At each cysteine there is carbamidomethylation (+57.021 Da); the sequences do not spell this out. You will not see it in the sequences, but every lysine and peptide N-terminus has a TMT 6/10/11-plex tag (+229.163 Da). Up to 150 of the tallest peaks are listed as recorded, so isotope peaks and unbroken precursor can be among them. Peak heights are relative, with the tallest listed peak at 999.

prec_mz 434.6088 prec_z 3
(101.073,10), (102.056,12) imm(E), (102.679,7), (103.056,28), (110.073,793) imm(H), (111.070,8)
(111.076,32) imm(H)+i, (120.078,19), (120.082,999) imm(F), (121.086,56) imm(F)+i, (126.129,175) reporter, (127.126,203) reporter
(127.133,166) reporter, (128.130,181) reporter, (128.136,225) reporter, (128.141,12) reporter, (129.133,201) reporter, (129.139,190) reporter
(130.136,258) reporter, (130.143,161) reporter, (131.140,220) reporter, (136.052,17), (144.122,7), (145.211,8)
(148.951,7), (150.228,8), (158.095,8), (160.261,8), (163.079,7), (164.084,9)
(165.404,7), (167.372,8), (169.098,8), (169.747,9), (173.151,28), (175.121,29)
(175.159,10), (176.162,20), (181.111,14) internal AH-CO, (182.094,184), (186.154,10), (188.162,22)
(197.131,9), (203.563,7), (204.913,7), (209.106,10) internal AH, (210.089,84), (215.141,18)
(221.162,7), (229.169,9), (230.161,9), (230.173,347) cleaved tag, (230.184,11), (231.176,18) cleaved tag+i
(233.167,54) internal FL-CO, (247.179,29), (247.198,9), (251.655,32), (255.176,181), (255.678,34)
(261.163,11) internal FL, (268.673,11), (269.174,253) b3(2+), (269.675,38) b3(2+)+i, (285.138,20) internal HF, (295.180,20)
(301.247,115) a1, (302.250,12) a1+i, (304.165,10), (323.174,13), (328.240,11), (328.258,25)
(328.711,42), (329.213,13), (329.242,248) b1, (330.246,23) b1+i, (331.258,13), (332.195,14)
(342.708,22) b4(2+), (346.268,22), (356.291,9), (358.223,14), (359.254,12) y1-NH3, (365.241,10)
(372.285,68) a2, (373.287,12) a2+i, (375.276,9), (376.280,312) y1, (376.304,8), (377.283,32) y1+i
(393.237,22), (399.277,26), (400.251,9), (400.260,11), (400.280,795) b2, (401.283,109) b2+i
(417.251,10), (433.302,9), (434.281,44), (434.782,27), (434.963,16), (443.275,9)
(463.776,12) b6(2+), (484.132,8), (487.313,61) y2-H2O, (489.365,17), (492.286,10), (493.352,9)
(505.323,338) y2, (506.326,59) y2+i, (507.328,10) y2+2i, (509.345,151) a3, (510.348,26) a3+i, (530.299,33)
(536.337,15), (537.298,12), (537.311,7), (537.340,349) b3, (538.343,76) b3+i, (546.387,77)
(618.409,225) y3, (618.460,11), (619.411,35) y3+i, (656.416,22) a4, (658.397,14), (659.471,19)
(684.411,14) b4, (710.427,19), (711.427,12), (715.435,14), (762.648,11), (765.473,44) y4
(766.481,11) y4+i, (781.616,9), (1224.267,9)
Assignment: VAHFLEK
Confidence: very high
Mass error: +10.5 ppm | Observed mass: 1300.805 Da | Residues the ladder does not order: none

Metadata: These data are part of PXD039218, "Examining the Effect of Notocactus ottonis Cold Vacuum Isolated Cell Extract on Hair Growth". Skin proteins extracted, FASP trypsin digestion, TMT 10-plex labelling, basic pH reversed-phase stage-tip fractionation into 12 fractions, LC-MS/MS on Q Exactive. Experimental condition: organism: Mus musculus; material: skin; treatment: vehicle (propylene glycol, ethanol, water); time: 1 week; fraction: 4. Protease: trypsin. Instrument used: Q Exactive. Fragmentation used: HCD.